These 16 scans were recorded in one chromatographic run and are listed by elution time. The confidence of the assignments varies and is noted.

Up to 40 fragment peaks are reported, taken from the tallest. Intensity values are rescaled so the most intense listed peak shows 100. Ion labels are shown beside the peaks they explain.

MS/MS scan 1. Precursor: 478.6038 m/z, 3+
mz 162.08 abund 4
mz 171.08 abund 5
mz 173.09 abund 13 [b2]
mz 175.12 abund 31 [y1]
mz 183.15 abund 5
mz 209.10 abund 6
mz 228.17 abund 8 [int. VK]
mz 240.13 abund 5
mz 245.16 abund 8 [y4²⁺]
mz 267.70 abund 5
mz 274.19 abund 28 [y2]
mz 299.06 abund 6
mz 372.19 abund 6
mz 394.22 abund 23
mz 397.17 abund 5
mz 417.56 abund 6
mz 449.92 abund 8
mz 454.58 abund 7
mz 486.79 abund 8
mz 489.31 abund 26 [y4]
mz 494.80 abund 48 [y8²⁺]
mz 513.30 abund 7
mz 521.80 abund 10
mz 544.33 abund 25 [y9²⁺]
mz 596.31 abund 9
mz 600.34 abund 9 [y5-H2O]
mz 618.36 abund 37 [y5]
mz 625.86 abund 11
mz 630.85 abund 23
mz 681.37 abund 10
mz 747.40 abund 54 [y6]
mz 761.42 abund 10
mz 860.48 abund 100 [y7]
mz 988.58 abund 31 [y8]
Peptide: ATGDVKLEESKVR selected as M+2 (90%)
PTMs: none
Molecular formula: C60H106N18O22
Bonds covered: 9 of 12
Protein: Complement C4 (LOC106573398, A0ABM3EVL7)
Species: Salmo salar

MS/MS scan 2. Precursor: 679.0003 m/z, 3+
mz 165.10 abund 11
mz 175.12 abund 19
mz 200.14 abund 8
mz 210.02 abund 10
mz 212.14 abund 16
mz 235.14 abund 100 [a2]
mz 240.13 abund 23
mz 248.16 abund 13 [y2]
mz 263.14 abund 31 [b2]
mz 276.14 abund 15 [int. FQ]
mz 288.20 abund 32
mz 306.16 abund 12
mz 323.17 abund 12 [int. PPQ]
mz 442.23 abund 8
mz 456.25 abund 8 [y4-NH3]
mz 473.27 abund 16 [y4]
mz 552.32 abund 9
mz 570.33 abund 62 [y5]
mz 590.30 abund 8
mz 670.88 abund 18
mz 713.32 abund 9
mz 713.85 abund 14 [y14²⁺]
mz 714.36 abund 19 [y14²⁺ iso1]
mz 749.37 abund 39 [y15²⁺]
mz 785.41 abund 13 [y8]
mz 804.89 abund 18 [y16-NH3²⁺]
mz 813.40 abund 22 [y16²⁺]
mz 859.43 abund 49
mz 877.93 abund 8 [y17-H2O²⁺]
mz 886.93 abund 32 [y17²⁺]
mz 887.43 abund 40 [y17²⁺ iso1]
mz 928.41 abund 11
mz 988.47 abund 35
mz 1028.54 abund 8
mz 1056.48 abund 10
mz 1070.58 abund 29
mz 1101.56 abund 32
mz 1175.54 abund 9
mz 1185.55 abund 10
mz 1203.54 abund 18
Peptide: YVFQASRPGEDAGSPPQTK (90%)
PTMs: none
Molecular formula: C89H135N25O30
Bonds covered: 8 of 18

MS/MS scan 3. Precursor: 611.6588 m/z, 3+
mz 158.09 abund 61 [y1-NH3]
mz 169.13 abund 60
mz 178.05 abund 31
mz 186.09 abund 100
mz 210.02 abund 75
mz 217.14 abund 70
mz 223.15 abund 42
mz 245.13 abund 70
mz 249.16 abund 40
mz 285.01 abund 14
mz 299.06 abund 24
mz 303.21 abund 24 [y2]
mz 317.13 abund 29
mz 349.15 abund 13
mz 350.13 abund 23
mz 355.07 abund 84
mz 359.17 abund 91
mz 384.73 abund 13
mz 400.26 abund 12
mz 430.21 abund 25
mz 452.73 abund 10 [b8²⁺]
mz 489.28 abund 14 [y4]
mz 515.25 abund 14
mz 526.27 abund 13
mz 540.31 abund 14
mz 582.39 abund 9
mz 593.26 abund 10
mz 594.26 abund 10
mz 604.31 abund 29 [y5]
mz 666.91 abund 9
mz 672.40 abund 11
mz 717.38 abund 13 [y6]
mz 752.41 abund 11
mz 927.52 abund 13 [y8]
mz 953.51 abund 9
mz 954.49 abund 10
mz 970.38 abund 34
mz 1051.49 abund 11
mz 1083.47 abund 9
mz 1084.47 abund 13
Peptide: M(ox)IIKEGTDPLLDGEKR selected as M+2 (70%)

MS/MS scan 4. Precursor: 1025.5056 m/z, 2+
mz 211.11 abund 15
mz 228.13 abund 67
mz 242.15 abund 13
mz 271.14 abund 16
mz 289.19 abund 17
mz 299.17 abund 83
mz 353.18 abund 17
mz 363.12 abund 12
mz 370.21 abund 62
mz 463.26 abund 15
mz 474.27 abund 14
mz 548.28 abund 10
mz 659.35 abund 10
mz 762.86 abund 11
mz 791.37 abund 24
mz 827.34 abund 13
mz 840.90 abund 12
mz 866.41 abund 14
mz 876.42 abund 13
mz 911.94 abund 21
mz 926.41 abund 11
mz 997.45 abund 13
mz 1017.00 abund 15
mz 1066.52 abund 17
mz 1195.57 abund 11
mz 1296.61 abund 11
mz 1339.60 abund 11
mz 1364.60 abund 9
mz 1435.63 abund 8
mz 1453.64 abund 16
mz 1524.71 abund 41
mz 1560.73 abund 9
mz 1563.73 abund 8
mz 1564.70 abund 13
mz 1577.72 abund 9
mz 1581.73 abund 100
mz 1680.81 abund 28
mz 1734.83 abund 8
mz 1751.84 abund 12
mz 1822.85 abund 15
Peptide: unidentified

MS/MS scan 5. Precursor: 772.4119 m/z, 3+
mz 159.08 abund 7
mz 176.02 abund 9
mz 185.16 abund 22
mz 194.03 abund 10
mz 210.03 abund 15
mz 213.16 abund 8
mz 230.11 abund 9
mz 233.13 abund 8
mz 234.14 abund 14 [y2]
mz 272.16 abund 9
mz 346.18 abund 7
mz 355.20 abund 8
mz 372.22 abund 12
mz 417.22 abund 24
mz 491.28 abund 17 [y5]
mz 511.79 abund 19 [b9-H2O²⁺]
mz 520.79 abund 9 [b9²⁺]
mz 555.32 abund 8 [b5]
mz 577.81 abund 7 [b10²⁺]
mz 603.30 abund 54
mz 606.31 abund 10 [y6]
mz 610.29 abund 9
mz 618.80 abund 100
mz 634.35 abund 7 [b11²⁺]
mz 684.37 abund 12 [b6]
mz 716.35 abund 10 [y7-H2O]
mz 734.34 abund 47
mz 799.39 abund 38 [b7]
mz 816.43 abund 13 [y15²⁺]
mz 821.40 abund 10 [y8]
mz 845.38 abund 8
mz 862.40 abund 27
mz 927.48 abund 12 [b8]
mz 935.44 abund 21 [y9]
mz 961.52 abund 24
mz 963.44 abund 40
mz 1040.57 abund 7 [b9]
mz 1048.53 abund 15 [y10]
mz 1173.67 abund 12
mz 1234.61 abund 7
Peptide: VRGELEDKINLLNSQN(deam)SGISK (95%)
PTMs: deamidation on N16
Molecular formula: C97H167N29O36
Bonds covered: 12 of 20
Protein: Leucine-rich repeat-containing protein DDB_G0290503 isoform X1 (LOC106569441, A0ABM3CUI0)
Species: Salmo salar

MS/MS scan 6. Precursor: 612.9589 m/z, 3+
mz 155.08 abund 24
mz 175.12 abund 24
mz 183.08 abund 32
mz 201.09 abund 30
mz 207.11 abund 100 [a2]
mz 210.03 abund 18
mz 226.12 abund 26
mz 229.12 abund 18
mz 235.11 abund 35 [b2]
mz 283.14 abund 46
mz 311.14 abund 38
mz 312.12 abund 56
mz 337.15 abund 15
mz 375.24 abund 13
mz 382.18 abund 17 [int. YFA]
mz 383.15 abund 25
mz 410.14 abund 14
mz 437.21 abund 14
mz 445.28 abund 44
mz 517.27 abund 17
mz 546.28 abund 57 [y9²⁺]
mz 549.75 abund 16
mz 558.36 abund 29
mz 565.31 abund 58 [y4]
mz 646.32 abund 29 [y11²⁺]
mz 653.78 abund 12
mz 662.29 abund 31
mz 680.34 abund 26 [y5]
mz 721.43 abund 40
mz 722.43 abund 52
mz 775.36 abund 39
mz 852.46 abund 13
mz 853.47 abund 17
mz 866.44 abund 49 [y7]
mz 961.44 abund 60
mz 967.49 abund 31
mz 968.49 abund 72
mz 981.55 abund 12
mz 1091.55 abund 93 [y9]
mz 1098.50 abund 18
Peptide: AYYFAEPQSVDFRDK selected as M+1 (90%)
PTMs: none
Molecular formula: C85H118N20O26
Bonds covered: 6 of 14
Protein: Heparin cofactor 2 (LOC106603687, A0A1S3RLE8)
Species: Salmo salar

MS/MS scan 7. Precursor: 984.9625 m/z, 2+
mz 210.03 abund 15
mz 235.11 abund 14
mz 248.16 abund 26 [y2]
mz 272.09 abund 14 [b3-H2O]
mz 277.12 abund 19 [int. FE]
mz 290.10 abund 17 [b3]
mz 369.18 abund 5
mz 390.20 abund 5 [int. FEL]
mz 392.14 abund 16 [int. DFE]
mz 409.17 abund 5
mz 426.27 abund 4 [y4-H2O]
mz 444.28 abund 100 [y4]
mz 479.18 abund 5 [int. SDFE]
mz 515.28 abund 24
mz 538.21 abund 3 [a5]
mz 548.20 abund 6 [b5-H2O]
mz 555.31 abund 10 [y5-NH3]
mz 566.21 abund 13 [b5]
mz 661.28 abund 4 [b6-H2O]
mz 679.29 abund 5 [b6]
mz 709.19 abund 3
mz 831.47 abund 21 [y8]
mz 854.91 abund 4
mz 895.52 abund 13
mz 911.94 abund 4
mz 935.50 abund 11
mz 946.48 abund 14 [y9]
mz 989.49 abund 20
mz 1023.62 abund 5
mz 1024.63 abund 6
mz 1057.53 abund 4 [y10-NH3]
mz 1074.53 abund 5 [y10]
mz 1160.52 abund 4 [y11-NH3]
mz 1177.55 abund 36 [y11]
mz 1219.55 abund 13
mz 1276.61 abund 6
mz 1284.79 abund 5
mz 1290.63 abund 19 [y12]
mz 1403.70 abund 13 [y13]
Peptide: SSDFELLCQDGTTQPVTK (99%)
PTMs: none
Molecular formula: C83H133N21O32S
Bonds covered: 9 of 17

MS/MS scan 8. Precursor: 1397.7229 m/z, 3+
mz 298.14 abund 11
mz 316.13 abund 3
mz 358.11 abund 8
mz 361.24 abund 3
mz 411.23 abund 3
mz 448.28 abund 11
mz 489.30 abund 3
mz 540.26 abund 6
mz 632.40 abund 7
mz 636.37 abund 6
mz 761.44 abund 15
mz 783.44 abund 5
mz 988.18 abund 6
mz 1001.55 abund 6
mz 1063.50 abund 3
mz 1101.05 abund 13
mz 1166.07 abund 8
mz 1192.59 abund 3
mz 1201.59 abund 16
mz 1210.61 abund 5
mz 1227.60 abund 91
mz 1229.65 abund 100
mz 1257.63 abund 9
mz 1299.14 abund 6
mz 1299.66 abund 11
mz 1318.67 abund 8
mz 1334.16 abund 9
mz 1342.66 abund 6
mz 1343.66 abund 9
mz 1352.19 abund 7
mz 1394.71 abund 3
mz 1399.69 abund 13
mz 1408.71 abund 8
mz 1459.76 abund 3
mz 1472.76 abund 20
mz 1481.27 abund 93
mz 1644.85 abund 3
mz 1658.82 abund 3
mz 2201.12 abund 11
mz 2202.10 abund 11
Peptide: unknown

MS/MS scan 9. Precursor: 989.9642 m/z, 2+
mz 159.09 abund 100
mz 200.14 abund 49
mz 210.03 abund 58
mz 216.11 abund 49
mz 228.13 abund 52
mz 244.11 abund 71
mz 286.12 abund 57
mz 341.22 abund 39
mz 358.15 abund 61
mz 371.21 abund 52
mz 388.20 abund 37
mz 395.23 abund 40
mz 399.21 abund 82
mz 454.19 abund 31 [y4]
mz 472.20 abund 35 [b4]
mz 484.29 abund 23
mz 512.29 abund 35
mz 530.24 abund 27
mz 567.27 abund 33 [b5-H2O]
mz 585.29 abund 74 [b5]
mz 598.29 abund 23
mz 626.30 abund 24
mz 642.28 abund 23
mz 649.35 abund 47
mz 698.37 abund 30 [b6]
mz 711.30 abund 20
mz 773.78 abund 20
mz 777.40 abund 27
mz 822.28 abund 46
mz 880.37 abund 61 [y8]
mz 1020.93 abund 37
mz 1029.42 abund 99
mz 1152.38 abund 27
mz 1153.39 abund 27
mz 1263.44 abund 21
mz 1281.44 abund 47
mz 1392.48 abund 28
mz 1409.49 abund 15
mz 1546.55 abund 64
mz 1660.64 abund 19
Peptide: EDINLIVSNTPEAENTGY (90%)
PTMs: none
Molecular formula: C84H131N21O34
Bonds covered: 5 of 17
Protein: Alpha-2-macroglobulin isoform X1 (LOC106612536, A0ABM3FAW8)
Species: Salmo salar

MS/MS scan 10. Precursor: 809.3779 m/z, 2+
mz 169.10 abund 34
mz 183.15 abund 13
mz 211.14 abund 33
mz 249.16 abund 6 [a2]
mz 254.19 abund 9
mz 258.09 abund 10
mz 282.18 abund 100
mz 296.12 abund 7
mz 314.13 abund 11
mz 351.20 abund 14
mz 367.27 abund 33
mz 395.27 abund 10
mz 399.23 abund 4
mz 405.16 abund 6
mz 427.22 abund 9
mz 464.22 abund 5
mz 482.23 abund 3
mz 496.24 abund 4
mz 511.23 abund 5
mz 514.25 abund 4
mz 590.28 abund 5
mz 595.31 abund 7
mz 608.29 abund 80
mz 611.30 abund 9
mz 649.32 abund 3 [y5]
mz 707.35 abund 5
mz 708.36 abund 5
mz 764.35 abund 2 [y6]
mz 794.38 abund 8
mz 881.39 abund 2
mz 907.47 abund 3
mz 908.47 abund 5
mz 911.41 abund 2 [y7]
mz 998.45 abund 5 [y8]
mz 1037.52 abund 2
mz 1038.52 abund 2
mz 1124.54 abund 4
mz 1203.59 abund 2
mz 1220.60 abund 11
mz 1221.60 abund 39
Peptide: LYDNISFDLEEMK selected as M+1 (70%)

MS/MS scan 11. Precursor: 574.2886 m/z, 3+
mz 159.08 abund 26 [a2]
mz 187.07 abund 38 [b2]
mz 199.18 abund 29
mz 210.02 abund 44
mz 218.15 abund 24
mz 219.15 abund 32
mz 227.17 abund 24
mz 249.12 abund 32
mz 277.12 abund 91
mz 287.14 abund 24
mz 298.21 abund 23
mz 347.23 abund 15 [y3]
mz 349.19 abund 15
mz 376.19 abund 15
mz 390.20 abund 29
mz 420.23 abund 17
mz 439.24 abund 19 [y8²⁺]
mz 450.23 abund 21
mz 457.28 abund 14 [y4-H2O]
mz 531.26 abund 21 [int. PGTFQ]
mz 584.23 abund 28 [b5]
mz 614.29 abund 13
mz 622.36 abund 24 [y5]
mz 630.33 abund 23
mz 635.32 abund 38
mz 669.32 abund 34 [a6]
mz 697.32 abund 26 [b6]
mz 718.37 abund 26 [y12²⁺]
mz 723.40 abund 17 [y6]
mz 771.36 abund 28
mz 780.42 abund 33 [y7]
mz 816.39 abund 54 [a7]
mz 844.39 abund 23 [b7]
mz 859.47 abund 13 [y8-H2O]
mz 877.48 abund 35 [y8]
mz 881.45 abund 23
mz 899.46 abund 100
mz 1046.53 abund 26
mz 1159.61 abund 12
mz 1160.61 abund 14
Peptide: ADVFELFPGTFQTVK plus a sodium ion in place of a proton (+21.982 Da), site not determined (90%)
Protein: ferroxidase (cp, A0A1S3KL83)
Species: Salmo salar

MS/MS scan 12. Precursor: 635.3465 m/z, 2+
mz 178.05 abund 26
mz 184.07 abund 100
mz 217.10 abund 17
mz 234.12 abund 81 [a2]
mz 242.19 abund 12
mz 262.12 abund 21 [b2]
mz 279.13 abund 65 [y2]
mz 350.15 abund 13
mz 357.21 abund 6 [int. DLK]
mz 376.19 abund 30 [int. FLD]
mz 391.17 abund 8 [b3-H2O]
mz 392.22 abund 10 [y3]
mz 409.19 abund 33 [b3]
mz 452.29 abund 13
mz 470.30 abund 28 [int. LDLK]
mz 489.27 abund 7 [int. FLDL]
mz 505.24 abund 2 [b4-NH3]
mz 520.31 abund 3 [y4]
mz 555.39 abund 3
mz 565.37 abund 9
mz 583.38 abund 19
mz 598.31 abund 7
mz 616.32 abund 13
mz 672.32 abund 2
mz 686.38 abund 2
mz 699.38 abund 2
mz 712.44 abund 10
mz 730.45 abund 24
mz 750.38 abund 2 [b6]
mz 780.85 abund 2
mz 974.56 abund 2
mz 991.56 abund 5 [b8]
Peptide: NFFLDLKLPY (99%)
PTMs: none
Molecular formula: C64H92N12O15
Bonds covered: 5 of 9

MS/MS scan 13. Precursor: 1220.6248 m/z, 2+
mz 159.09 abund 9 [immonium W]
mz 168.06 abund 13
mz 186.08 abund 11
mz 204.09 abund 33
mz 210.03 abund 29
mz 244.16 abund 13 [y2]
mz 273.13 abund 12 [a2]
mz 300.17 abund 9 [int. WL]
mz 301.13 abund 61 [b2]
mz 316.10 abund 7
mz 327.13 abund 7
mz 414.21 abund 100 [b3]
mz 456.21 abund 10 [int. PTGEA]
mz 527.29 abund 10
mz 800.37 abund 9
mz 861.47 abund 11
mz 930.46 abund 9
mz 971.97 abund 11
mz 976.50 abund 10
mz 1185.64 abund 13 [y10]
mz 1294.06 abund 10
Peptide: NWLLC(cam)PTGEALTEEVELQLPK (90%)
PTMs: carbamidomethylation on C5
Molecular formula: C109H174N26O35S
Bonds covered: 4 of 20

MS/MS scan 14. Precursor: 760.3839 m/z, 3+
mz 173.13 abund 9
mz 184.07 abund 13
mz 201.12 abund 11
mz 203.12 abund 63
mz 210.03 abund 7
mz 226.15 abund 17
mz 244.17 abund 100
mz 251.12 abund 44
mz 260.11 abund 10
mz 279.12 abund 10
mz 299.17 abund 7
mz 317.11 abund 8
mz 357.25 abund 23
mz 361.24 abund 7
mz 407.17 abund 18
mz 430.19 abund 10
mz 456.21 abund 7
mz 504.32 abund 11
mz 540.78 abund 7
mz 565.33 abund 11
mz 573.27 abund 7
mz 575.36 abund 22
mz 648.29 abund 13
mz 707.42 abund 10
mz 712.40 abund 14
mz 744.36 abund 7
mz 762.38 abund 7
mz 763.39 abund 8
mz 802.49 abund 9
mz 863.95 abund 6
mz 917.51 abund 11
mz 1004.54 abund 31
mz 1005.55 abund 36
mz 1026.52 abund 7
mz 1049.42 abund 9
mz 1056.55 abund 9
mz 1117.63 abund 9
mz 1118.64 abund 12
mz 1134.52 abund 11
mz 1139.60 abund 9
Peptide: no reliable match

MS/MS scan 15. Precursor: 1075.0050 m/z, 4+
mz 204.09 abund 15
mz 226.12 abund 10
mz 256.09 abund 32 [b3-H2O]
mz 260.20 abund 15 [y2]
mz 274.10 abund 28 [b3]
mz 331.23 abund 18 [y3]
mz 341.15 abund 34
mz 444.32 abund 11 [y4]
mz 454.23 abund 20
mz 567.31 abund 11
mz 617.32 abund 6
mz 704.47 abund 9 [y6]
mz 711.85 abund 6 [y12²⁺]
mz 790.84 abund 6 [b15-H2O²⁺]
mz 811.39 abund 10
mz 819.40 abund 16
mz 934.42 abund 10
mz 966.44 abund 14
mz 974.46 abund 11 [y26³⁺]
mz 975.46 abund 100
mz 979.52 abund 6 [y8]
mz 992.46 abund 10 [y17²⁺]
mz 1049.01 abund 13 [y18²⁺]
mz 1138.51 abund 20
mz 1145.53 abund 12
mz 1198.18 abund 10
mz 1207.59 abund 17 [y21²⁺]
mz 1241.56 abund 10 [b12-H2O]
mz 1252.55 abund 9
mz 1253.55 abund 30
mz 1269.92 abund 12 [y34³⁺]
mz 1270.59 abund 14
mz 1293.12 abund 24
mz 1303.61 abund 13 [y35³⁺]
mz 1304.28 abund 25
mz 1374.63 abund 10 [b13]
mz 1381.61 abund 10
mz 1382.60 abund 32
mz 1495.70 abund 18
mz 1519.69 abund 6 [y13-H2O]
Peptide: GTDLTSDTAHFLDHSLGLSDDLGELFDRGDDC(cam)DFLIAIK selected as M+2 (90%)
PTMs: carbamidomethylation on C32
Molecular formula: C186H284N48O67S
Bonds covered: 13 of 38
Protein: Galectin-3-binding protein (LG3BP, B5X3W8)
Species: Salmo salar

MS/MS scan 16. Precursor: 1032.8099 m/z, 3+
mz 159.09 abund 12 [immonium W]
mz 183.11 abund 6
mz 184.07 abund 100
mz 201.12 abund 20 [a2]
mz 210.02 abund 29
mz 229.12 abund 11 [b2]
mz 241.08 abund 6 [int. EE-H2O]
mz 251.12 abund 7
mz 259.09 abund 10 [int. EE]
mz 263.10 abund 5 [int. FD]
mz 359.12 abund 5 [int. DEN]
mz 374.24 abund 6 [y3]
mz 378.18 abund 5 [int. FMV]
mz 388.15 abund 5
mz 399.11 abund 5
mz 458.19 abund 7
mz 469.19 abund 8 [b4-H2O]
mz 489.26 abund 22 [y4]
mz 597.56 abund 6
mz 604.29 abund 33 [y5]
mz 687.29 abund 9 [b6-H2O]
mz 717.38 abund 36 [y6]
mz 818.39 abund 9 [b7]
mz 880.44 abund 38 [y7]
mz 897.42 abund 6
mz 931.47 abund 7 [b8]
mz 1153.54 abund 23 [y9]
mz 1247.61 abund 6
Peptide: EVEEFALLFMVFDENESWYLDDNIK selected as M+1 (60%) / EVEEFALLFMVFDEN(deam)ESWYLDDNIK (30%)
Deamidation and a 13C precursor both add about 1 Da.
Protein: ferroxidase (cp, A0A1S3KL83)
Species: Salmo salar

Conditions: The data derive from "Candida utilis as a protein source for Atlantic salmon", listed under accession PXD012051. The sample is from Salmo salar. Experimental condition: material: blood plasma. The protease used was trypsin. Instrument | Q Exactive.